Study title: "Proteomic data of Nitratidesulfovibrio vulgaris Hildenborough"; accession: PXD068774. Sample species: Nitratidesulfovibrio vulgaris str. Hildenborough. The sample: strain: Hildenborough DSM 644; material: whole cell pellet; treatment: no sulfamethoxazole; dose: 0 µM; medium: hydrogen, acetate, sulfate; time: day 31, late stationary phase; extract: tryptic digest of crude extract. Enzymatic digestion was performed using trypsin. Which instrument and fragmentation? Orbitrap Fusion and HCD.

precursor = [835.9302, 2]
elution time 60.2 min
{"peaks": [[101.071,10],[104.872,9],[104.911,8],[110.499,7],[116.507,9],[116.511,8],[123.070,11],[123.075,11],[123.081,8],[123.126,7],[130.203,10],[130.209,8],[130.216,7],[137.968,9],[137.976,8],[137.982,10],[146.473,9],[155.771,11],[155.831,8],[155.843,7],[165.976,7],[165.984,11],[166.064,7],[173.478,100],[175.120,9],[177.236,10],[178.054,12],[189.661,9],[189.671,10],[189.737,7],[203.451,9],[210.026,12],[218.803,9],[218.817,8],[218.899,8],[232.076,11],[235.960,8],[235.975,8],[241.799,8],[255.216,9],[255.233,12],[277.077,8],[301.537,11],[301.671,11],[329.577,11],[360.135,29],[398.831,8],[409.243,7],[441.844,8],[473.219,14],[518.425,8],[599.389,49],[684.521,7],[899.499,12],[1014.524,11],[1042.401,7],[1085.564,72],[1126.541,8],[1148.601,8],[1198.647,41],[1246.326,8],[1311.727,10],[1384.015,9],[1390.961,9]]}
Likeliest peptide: AC[Carbamidomethyl]QLIADNADPTLIR [99%]
Theoretical neutral mass: 1669.8458 Da
Precursor error: +0.1 ppm
Matched intensity: 33%
Protein: Chemotaxis protein MotA (motA-2, Q729W8)
Residues: 108-122
Organism: Nitratidesulfovibrio vulgaris
Order not shown by the fragments: A1-C2, N8-D10, P11-I14
Peak identities:
| m/z | ion |
|---|---|
| 175.120 | y1 |
| 599.389 | y5 |
| 899.499 | y8 |
| 1014.524 | y9 |
| 1085.564 | y10 |
| 1198.647 | y11 |
| 1311.727 | y12 |
| 232.076 | b2 |
| 360.135 | b3 |
| 473.219 | b4 |
| 101.071 | immonium Q |